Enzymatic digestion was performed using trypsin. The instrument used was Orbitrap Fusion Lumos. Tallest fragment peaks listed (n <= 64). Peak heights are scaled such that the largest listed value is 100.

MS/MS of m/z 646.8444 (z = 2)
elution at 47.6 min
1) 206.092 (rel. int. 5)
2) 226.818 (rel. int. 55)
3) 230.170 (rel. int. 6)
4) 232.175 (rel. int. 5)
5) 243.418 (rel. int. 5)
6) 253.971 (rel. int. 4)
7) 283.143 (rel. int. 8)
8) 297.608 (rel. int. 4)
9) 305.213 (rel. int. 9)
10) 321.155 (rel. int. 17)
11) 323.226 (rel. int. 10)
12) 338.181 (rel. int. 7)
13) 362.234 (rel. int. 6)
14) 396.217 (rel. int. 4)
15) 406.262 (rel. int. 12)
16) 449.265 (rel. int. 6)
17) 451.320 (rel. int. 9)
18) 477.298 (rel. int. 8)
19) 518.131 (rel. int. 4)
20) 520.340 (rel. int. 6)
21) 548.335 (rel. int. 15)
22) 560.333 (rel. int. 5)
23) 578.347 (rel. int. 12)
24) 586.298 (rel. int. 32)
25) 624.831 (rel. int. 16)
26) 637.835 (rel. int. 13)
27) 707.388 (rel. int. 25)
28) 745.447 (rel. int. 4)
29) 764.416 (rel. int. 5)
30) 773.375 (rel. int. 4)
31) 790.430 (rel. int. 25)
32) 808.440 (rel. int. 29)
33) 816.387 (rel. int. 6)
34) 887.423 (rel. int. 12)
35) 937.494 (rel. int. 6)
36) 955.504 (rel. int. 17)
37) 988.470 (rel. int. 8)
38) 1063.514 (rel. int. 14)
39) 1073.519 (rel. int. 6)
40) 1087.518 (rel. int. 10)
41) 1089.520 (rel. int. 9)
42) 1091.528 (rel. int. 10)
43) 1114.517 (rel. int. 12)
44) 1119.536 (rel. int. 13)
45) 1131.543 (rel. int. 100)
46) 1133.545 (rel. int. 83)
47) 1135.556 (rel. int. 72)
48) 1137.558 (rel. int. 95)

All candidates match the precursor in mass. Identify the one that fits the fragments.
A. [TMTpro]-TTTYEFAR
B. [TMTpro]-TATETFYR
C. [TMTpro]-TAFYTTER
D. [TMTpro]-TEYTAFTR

Best fit: B
The number of matched b and y ions is 2 for A, 10 for B, 4 for C and 2 for D.

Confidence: 0.99
Fragment ions: {"tag ion": 305.213, "y2-NH3": 321.155, "y2": 338.181, "b1": 406.262, "b2": 477.298, "b3-H2O": 560.333, "b3": 578.347, "y4": 586.298, "prec-H2O++": 637.835, "b4": 707.388, "b5-H2O": 790.430, "b5": 808.440, "y6": 816.387, "y7": 887.423, "b6-H2O": 937.494, "b6": 955.504}